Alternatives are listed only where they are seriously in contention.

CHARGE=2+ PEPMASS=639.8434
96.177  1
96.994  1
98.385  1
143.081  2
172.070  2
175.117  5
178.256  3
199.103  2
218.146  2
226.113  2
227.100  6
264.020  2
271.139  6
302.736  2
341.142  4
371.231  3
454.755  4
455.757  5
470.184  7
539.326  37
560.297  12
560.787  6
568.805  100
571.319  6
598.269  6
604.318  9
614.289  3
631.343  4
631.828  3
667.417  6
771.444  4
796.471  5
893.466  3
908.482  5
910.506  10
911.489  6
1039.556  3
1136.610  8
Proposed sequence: AAPENEKPAPVR
Reliability: 99%
Alternatives: -
Chemical formula: C55H91N17O18; Matched intensity: 75%; Bonds covered: 8 of 11; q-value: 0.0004; Neutral mass: 1277.672 Da; Cleavage: one end was not made by the enzyme
Ions assigned:
96.177  1 "none"
96.994  1 "none"
98.385  1 "none"
143.081  2 "b2"
172.070  2 "none"
175.117  5 "y1"
178.256  3 "none"
199.103  2 "none"
218.146  2 "none"
226.113  2 "none"
227.100  6 "PE internal"
264.020  2 "none"
271.139  6 "none"
302.736  2 "none"
341.142  4 "PEN internal"
371.231  3 "none"
454.755  4 "none"
455.757  5 "y8++"
470.184  7 "PENE internal"
539.326  37 "y5"
560.297  12 "y10-NH3++"
560.787  6 "none"
568.805  100 "y10++"
571.319  6 "none"
598.269  6 "none"
604.318  9 "y11++"
614.289  3 "none"
631.343  4 "parent-NH3++"
631.828  3 "none"
667.417  6 "y6"
771.444  4 "none"
796.471  5 "y7"
893.466  3 "none"
908.482  5 "none"
910.506  10 "y8"
911.489  6 "none"
1039.556  3 "y9"
1136.610  8 "y10"

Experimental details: Recorded for this sample: organism: Saccharomyces cerevisiae. enzyme=trypsin. Fragmentation by HCD.